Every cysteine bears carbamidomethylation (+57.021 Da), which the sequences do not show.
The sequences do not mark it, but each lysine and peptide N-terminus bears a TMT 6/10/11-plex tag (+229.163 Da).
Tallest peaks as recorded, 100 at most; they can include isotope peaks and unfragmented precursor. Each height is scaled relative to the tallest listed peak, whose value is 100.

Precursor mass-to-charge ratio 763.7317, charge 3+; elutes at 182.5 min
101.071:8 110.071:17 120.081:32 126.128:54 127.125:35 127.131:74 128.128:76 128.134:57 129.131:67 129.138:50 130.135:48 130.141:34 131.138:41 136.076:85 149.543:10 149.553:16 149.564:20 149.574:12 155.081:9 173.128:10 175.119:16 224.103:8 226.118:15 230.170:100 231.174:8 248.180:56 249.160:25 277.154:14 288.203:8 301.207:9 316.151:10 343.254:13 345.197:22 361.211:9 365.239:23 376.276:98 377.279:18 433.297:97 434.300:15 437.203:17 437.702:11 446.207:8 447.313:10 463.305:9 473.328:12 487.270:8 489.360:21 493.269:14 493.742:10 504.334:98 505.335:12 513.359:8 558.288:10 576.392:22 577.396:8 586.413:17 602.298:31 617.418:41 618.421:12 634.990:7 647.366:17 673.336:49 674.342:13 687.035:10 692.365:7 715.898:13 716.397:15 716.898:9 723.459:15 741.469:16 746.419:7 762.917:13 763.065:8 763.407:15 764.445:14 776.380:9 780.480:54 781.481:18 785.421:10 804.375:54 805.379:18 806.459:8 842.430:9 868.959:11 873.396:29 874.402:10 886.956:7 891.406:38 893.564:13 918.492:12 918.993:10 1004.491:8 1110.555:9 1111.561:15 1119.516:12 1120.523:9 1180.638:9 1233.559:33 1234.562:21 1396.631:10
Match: GEADAMSLDGGYIYIAGK
Est. probability: 80%
Alternatives: GEADAMSLDGGYLYIAGK (20%)
I/L variants: identical fragment masses.
Precursor neutral mass: 2288.173 Da
Peak identities, taking the likeliest candidate:
126.128 → tag reporter
127.125 → tag reporter
127.131 → tag reporter
128.128 → tag reporter
128.134 → tag reporter
129.131 → tag reporter
129.138 → tag reporter
130.135 → tag reporter
130.141 → tag reporter
131.138 → tag reporter
136.076 → immonium Y
230.170 → whole tag
231.174 → whole tag iso1
249.160 → internal YI-CO
277.154 → internal YI
316.151 → internal SLD
376.276 → y1
377.279 → y1 iso1
433.297 → y2
434.300 → y2 iso1
487.270 → b3
504.334 → y3
505.335 → y3 iso1
602.298 → b4
617.418 → y4
618.421 → y4 iso1
673.336 → b5
674.342 → b5 iso1
776.380 → a6
780.480 → y5
781.481 → y5 iso1
804.375 → b6
805.379 → b6 iso1
873.396 → b7-H2O
874.402 → b7-H2O iso1
891.406 → b7
893.564 → y6
1004.491 → b8
1119.516 → b9
1120.523 → b9 iso1
1233.559 → b11
1234.562 → b11 iso1
1396.631 → b12

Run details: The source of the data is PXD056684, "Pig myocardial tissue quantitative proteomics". The sample was prepared from Sus scrofa domesticus. The sample: strain: Large White; material: myocardial tissue. The digesting enzyme was trypsin. Which instrument and fragmentation? Orbitrap Fusion and HCD.